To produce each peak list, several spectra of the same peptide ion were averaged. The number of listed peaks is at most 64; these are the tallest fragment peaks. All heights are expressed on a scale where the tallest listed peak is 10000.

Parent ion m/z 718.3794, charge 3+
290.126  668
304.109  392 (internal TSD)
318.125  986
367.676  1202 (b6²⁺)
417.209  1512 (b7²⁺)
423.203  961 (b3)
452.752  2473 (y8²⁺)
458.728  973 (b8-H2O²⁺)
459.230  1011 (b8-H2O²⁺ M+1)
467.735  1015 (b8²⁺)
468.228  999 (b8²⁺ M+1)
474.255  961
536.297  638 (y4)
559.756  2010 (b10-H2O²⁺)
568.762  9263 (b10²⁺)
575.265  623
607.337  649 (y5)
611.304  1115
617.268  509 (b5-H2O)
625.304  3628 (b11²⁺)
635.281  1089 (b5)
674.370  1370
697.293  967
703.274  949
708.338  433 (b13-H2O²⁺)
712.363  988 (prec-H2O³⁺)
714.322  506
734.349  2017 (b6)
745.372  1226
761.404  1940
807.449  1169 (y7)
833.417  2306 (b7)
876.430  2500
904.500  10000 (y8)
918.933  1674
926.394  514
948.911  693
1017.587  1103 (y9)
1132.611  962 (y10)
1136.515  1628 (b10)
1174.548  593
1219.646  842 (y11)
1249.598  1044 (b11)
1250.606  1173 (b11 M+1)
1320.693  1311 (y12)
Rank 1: REHPDVVTSDLPSIAFLEK
Confidence: 0.99
PTMs: none; Calculated monoisotopic mass: 2152.1164 Da; Stretches of unproven order: R1-H3, P4-D5, S13-I14, F16-K19

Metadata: The sample derives from Zea mays. Fragmentation was carried out by CID.